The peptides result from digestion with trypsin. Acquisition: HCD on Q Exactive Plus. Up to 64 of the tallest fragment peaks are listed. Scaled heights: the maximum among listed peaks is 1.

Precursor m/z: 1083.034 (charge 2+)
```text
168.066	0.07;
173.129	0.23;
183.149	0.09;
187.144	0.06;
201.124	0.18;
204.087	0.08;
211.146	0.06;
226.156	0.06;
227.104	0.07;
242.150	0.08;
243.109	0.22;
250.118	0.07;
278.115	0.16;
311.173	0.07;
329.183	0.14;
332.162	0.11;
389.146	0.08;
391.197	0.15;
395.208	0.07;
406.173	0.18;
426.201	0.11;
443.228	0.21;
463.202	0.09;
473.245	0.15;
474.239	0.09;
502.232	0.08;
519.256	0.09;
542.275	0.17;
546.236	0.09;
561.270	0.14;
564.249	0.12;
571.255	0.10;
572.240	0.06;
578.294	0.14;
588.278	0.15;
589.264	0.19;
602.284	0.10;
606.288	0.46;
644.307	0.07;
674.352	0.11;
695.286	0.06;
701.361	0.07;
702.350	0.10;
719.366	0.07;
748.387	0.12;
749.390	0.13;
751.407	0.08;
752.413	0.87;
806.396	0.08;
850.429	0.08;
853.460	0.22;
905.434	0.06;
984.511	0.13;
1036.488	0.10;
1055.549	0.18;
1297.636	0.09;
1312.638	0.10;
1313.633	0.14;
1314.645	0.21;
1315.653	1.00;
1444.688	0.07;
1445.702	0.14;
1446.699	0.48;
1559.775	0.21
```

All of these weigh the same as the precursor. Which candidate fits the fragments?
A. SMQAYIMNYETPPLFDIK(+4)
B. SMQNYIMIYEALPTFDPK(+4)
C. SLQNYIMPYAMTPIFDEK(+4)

C. Looking at matched b and y ions, we get 0 for A, 0 for B and 14 for C.

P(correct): 0.99
Fragment ions: a2 = 173.129, internal PI-28 = 183.149, b2 = 201.124, internal PI = 211.146, internal LQ = 242.150, internal QN = 243.109, internal NY-28 = 250.118, internal NY = 278.115, b3-18 = 311.173, b3 = 329.183, internal PYA = 332.162, internal NYI = 391.197, y3 = 395.208, internal QNY = 406.173, b4-17 = 426.201, b4 = 443.228, internal MPYA = 463.202, internal LQNY = 519.256, y4 = 542.275, internal PYAMT = 564.249, a5 = 578.294, b5-18 = 588.278, b5-17 = 589.264, internal PIFDE = 602.284, b5 = 606.288, b6-18 = 701.361, b6-17 = 702.350, b6 = 719.366, y6 = 752.413, y7 = 853.460, y8 = 984.511, y9 = 1055.549, y11-18 = 1297.636, y11 = 1315.653, y12 = 1446.699, y13 = 1559.775